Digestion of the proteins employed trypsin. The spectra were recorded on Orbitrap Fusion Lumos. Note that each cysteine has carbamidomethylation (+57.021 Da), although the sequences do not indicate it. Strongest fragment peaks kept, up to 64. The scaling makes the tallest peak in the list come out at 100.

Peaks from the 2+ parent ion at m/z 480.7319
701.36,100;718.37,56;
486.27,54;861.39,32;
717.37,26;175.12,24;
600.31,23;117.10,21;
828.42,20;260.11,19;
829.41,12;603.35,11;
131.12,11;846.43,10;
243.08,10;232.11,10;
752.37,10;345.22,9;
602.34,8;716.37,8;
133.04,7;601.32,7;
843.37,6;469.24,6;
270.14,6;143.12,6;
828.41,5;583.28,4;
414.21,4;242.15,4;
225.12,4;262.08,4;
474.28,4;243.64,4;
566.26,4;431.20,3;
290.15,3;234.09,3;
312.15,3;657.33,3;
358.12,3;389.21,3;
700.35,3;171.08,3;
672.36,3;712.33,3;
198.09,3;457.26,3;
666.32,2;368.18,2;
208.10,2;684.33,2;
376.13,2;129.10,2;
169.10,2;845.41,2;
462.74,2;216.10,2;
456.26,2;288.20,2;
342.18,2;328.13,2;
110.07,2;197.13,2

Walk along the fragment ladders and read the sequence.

A precursor at m/z 480.7319 with charge 2+ means a neutral mass of 959.449 Da.

y ladder, read from the C-terminal end, beginning with water plus a proton (19.018):
y1 175.12: +156.10 = R
y2 290.15: +115.03 = D
y3 389.21: +99.06 = V
y4 486.27: +97.06 = P
y5 600.31: +114.04 = N
y6 701.36: +101.05 = T
y7 861.39: +160.03 = C(+57.02)
Delta (MH+ - last y): 99.07 = V

Peptide: VCTNPVDR | calculated mass: 959.449 Da.

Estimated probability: 0.99
Assigned peaks: {"175.12": "y1", "290.15": "y2", "389.21": "y3", "486.27": "y4", "243.64": "y4^2", "600.31": "y5", "701.36": "y6", "861.39": "y7", "431.20": "y7^2", "260.11": "b2", "469.24": "y4-NH3", "583.28": "y5-NH3", "684.33": "y6-NH3", "342.18": "y6-H2O^2", "843.37": "y7-H2O", "232.11": "a2", "197.13": "internal-PV", "198.09": "internal-TN-H2O", "216.10": "internal-TN", "234.09": "internal-CT-CO", "262.08": "internal-CT", "312.15": "internal-PVD", "358.12": "internal-CTN-H2O", "376.13": "internal-CTN", "133.04": "imm. C(cam)"}